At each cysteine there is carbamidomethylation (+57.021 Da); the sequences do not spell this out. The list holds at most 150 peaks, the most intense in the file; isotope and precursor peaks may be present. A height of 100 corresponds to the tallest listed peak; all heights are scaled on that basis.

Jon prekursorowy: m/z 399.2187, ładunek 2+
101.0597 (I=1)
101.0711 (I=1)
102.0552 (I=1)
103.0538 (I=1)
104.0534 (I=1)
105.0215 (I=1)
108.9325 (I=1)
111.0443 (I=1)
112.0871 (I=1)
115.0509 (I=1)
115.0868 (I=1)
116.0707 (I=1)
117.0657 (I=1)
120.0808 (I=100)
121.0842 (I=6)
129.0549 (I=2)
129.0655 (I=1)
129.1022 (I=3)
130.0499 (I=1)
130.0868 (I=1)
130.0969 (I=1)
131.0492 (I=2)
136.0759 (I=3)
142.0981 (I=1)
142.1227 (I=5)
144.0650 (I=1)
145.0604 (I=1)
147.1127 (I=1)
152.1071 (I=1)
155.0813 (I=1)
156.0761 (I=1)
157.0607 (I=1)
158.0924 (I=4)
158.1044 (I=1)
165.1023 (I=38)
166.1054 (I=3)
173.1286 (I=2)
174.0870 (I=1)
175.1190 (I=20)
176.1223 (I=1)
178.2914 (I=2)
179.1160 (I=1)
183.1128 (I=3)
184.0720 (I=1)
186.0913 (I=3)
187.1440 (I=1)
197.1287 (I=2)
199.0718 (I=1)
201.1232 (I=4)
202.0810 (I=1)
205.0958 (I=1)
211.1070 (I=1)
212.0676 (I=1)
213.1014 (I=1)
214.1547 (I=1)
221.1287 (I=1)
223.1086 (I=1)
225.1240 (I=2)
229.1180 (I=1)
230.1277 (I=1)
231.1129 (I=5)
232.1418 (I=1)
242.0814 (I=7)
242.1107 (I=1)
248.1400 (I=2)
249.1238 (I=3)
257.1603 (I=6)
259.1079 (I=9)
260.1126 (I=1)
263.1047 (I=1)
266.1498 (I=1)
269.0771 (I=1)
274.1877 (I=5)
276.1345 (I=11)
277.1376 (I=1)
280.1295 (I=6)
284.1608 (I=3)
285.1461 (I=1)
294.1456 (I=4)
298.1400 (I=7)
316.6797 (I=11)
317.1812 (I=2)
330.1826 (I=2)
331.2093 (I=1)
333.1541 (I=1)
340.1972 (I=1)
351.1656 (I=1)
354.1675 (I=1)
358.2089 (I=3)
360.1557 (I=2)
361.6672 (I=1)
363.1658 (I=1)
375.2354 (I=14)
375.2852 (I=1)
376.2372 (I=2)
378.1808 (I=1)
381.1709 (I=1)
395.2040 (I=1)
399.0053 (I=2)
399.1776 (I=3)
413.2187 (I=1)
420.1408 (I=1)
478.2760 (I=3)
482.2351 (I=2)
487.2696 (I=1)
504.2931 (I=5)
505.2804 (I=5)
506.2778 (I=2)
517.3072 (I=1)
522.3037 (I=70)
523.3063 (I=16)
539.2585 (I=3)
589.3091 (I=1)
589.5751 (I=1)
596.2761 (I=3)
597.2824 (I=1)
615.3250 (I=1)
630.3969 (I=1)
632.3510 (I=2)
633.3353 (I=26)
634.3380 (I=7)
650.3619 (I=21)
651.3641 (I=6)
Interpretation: FAGFSIR - moderate, 80%
Peak identities: 175.1190 = y1 | 375.2354 = y3 | 522.3037 = y4 | 650.3619 = y6 | 276.1345 = b3 | 158.0924 = y1-NH3 | 358.2089 = y3-NH3 | 504.2931 = y4-H2O | 505.2804 = y4-NH3 | 632.3510 = y6-H2O | 633.3353 = y6-NH3 | 316.6797 = y6-H2O 2+ | 248.1400 = a3 | 101.0711 = internal AG-CO | 129.0655 = internal AG | 173.1286 = internal SI-CO | 183.1128 = internal SI-H2O | 201.1232 = internal SI | 205.0958 = internal GF | 363.1658 = internal AGFS | 112.0871 = immonium R-NH3 | 120.0808 = immonium F | 121.0842 = immonium F isotope | 176.1223 = y1 isotope | 277.1376 = b3 isotope | 317.1812 = y6-H2O 2+ isotope | 376.2372 = y3 isotope | 523.3063 = y4 isotope | 634.3380 = y6-NH3 isotope | 651.3641 = y6 isotope

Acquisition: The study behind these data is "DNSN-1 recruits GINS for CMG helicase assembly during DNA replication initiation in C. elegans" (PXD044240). Material from Caenorhabditis elegans was analysed. The sample: material: embryo extract; extract: immunoprecipitation of GFP- or TAP-tagged protein. The digesting enzyme was trypsin. Data acquired on Q Exactive.